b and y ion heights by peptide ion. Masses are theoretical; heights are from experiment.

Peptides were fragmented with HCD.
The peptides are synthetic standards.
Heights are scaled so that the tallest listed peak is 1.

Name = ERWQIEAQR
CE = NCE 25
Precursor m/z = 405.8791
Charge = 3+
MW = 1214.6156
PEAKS
503.257  1.000 <y(4)>
374.215  0.720 <y(3)>
600.289  0.619 <b(4)>
616.341  0.227 <y(5)>
175.119  0.117 <y(1)>
713.373  0.116 <b(5)>
286.151  0.113 <b(2)>
303.178  0.111 <y(2)>
300.648  0.107 <b(4)^2>
472.230  0.060 <b(3)>
357.190  0.038 <b(5)^2>
308.674  0.028 <y(5)^2>
543.794  0.022 <y(8)^2>
842.416  0.013 <b(6)>
187.611  0.012 <y(3)^2>
252.132  0.007 <y(4)^2>
744.400  0.005 <y(6)>
421.711  0.005 <b(6)^2>
457.230  0.004 <b(7)^2>

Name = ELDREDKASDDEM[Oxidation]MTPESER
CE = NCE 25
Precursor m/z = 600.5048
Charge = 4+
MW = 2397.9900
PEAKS
617.289  1.000 <y(5)>
594.910  0.295 <b(15)^3>
775.817  0.285 <b(13)^2>
309.148  0.219 <y(5)^2>
841.338  0.191 <b(14)^2>
702.300  0.133 <b(12)^2>
718.337  0.079 <y(6)>
517.547  0.077 <b(13)^3>
637.778  0.052 <b(11)^2>
849.377  0.051 <y(7)>
520.236  0.040 <y(4)>
359.672  0.037 <y(6)^2>
391.194  0.036 <y(3)>
758.332  0.032 <b(6)>
243.134  0.028 <b(2)>
891.861  0.026 <b(15)^2>
175.119  0.024 <y(1)>
479.235  0.019 <b(8)^2>
468.536  0.018 <b(12)^3>
1879.768  0.018 <b(16)>
886.427  0.016 <b(7)>

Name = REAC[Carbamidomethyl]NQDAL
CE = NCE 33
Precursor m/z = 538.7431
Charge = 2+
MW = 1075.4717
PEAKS
874.347  1.000 <b(7)>
945.384  0.475 <b(8)>
517.219  0.474 <b(4)>
132.102  0.406 <y(1)>
203.139  0.369 <y(2)>
357.188  0.342 <b(3)>
631.262  0.315 <b(5)>
759.320  0.161 <b(6)>
437.677  0.122 <b(7)^2>
380.164  0.111 <b(6)^2>

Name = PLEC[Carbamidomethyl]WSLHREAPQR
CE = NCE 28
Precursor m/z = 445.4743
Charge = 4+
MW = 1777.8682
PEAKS
547.297  1.000 <y(9)^2>
503.781  0.660 <y(8)^2>
447.239  0.645 <y(7)^2>
720.352  0.342 <y(11)^2>
640.336  0.326 <y(10)^2>
561.279  0.234 <y(13)^3>
500.217  0.157 <b(4)>
784.873  0.142 <y(12)^2>
523.584  0.122 <y(12)^3>
400.230  0.118 <y(3)>
480.570  0.114 <y(11)^3>
378.709  0.102 <y(6)^2>
211.144  0.095 <b(2)>
340.187  0.086 <b(3)>
175.119  0.066 <y(1)>
298.495  0.063 <y(7)^3>
471.267  0.057 <y(4)>
436.877  0.051 <b(10)^3>
365.200  0.050 <y(9)^3>
460.556  0.047 <b(11)^3>
336.190  0.040 <y(8)^3>
600.310  0.039 <y(5)>
200.619  0.036 <y(3)^2>
773.329  0.025 <b(6)>
686.297  0.024 <b(5)>
303.178  0.021 <y(2)>
427.227  0.020 <y(10)^3>
512.239  0.019 <b(8)^2>
690.330  0.014 <b(11)^2>
654.811  0.010 <b(10)^2>
535.593  0.009 <b(13)^3>
590.290  0.007 <b(9)^2>

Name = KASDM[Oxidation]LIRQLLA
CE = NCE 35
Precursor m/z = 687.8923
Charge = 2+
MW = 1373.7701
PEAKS
586.826  1.000 <b(10)^2>
530.284  0.857 <b(9)^2>
600.383  0.733 <y(5)>
402.198  0.647 <b(4)>
200.139  0.565 <b(2)>
203.139  0.545 <y(2)>
1175.645  0.506 <y(10)>
713.467  0.461 <y(6)>
643.368  0.447 <b(11)^2>
826.551  0.425 <y(7)>
1246.682  0.381 <y(11)>
973.586  0.347 <y(8)>
466.255  0.224 <b(8)^2>
287.171  0.209 <b(3)>
1088.613  0.137 <y(9)>
931.503  0.124 <b(8)>
1172.646  0.121 <b(10)>
775.402  0.110 <b(7)>
662.318  0.107 <b(6)>
1059.562  0.096 <b(9)>
549.234  0.062 <b(5)>